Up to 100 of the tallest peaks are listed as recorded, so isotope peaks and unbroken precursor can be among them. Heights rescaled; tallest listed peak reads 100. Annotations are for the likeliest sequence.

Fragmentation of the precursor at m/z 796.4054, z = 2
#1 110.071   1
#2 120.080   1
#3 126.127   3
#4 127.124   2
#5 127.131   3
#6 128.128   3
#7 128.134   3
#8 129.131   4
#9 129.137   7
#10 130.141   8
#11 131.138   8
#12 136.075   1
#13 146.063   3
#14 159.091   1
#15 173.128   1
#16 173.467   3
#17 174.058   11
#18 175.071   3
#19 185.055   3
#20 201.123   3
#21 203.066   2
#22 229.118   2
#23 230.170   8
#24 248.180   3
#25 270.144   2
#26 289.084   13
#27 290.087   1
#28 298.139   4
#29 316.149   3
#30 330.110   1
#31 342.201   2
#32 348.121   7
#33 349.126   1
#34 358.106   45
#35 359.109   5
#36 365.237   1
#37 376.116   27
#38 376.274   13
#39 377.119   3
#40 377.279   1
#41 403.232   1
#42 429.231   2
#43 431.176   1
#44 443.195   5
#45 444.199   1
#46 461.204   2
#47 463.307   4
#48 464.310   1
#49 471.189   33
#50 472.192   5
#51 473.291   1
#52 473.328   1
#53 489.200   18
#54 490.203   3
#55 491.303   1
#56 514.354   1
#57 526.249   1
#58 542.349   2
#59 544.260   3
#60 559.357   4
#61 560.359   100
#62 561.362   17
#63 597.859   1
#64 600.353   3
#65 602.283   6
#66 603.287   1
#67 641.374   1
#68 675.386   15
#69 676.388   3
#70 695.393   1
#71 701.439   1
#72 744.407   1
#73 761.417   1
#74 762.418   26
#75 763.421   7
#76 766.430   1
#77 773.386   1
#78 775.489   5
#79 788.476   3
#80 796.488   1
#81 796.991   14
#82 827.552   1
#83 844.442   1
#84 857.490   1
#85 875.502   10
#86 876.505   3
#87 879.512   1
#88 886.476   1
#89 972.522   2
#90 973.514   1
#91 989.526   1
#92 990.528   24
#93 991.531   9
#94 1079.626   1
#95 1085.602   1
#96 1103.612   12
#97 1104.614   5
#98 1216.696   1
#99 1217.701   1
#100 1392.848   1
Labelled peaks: reporter (126.127), reporter (127.124), reporter (127.131), reporter (128.128), reporter (128.134), reporter (129.131), reporter (129.137), reporter (130.141), reporter (131.138), a1 (146.063), internal SL-28 (173.128), b1 (174.058), internal DS-28 (175.071), internal DS-18 (185.055), internal SL (201.123), internal DS (203.066), internal ID (229.118), cleaved tag (230.170), b2 (289.084), b2 isotope (290.087), internal DSL-18 (298.139), internal DSL (316.149), internal LID (342.201), a3 (348.121), a3 isotope (349.126), b3-18 (358.106), b3-18 isotope (359.109), b3 (376.116), y1 (376.274), b3 isotope (377.119), y1 isotope (377.279), internal DSLI (429.231), internal DLSD (431.176), a4 (461.204), y2 (463.307), y2 isotope (464.310), b4-18 (471.189), b4-18 isotope (472.192), b4 (489.200), b4 isotope (490.203), y3-18 (542.349), y3 (560.359), y3 isotope (561.362), b5 (602.283), b5 isotope (603.287), y4 (675.386), y4 isotope (676.388), y5-18 (744.407), y5 (762.418), y5 isotope (763.421), y6-18 (857.490), y6 (875.502), y6 isotope (876.505), y7-18 (972.522), y7 (990.528), y7 isotope (991.531), y8-18 (1085.602), y8 (1103.612), y8 isotope (1104.614), y9 (1216.696), y9 isotope (1217.701)
Leading candidate: (ac)-MDSLIDLSDPSK(tmt)
Confidence: 0.99
Not ruled out: none in contention
Mods: acetylation on the N-terminus and a TMT 6/10/11-plex tag on K12; Chemical formula: C65[13C]4H115N14[15N]O25S; Calculated mass: 1590.8014 Da; Bond coverage: 11 of 11

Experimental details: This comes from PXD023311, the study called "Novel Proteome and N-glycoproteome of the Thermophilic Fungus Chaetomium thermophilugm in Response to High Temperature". Sample species: Thermochaetoides thermophila. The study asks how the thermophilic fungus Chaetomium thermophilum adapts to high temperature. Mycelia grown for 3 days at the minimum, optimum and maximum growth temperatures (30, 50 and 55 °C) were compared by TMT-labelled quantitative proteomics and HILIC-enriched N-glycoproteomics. Experimental condition: strain: CGMCC 3.17990; material: mycelium; medium: CCM medium; time: 3 days growth; temperature: 30, 50 and 55 °C mixed in one TMT set; fraction: 6. Protease used: trypsin. Acquisition: HCD on Q Exactive Plus.